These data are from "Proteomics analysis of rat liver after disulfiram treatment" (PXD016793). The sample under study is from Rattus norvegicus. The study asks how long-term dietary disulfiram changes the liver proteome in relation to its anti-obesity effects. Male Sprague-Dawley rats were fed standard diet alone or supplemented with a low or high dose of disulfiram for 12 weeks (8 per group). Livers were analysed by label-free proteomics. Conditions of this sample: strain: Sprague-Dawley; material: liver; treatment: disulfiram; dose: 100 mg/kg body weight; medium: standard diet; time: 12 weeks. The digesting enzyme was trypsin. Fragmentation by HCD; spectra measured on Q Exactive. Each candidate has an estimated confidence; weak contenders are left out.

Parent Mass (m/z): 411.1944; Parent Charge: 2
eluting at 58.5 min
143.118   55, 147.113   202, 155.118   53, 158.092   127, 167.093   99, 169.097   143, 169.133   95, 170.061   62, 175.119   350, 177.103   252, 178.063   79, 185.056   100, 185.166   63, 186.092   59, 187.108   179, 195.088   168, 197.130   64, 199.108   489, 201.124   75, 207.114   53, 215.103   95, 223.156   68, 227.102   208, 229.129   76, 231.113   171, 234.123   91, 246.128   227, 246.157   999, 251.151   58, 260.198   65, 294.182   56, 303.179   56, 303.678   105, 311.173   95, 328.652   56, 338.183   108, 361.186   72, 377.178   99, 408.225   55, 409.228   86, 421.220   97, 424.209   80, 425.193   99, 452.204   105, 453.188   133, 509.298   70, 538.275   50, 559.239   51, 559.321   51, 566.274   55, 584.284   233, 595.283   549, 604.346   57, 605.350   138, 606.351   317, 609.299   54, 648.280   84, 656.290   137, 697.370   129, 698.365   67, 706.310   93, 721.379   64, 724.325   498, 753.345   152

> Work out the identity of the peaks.
ion	m/z
y1 +R	175.119
y2 +A	246.157
y3 +D	361.186
y5 +SF	595.283
y6 +E	724.325
b2 +PE	227.102
y1-NH3	158.092
y2-NH3	229.129
y6-H2O	706.310
a2	199.108

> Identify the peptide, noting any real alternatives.
PESFDAR [confident, 98%]

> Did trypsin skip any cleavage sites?
Missed cleavages: none.

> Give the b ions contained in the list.
b2.

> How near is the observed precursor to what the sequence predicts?
From the calculated m/z, 411.1930, an error of +3.3 ppm follows.

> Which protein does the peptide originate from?
Cathepsin B (Ctsb, P00787), residues 81 to 87 (shared; other genes: 1).